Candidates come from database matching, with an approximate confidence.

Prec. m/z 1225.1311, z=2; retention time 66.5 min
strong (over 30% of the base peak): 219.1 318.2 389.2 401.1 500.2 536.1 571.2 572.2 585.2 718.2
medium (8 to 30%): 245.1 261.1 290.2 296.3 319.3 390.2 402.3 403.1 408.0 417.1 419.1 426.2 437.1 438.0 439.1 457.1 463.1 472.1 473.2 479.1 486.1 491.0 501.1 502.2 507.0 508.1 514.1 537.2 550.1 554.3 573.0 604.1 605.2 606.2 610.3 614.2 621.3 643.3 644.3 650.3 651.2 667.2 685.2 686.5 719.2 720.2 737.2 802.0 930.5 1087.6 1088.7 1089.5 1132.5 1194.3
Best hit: M[+15.9949]AVAFISIPSVDDSELDELIIR [90%]
Monoisotopic mass: 2448.2458 Da
Intensity explained: 32%
Cleavages seen: 9 of 21
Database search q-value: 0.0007
Precursor neutral mass: 2448.248 Da
Peak annotations: y3 at 401.1 | y4 at 514.1 | y5 at 643.3 | y9 at 1087.6 | b2 at 219.1 | b3 at 318.2 | b4 at 389.2 | b5 at 536.1 | b11 at 1132.5 | b7-H2O at 718.2 | a3 at 290.2 | a5 at 508.1 | a6 at 621.3 | y3 M+1 at 402.3

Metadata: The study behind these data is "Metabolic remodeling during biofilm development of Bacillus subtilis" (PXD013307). Material from Bacillus subtilis subsp. subtilis NCIB 3610 = ATCC 6051 = DSM 10 was analysed. Sample details: strain: NCIB 3610; material: pellicle biofilm cells; time: 28 h. Proteins were digested with trypsin. Method used for fragmentation: HCD. Expect fragment mass errors of up to 0.5 m/z.